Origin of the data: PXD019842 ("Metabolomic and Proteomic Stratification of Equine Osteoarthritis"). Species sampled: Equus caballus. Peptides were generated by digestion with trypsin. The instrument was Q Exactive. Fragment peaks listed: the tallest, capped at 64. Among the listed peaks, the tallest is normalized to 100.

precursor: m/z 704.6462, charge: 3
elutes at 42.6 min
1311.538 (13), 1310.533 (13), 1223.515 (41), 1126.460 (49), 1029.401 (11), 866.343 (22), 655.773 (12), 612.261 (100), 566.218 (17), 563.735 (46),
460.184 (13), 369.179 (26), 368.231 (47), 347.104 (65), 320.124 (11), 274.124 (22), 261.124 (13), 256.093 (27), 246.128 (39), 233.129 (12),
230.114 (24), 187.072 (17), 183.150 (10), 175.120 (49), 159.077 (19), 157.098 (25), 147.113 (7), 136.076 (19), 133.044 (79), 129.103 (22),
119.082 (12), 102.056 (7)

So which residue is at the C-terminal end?
Residue: arginine (R).

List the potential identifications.
GEC[Carbamidomethyl]LITQSPPYYHC[Carbamidomethyl]AC[Carbamidomethyl]R
Certainty: 99%
Close rivals: none close

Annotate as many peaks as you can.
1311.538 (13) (y10 M+1), 1310.533 (13) (y10), 1223.515 (41) (y9), 1126.460 (49) (y8), 1029.401 (11) (y7), 866.343 (22) (y6), 655.773 (12) (y10^2+), 612.261 (100) (y9^2+), 566.218 (17) (y4), 563.735 (46) (y8^2+),
460.184 (13) (b4), 369.179 (26) (?), 368.231 (47) (?), 347.104 (65) (b3), 320.124 (11) (?), 274.124 (22) (int(C[Carbamidomethyl]L)), 261.124 (13) (int(PY)), 256.093 (27) (?), 246.128 (39) (int(C[Carbamidomethyl]L-28)), 233.129 (12) (int(PY-28)),
230.114 (24) (int(TQ)), 187.072 (17) (b2), 183.150 (10) (?), 175.120 (49) (y1), 159.077 (19) (a2), 157.098 (25) (?), 147.113 (7) (?), 136.076 (19) (Y immonium), 133.044 (79) (C(cam) immonium), 129.103 (22) (?),
119.082 (12) (?), 102.056 (7) (E immonium)

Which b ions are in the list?
b2, b3 and b4.

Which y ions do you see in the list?
y1, y4, y6, y7, y8, y9 and y10.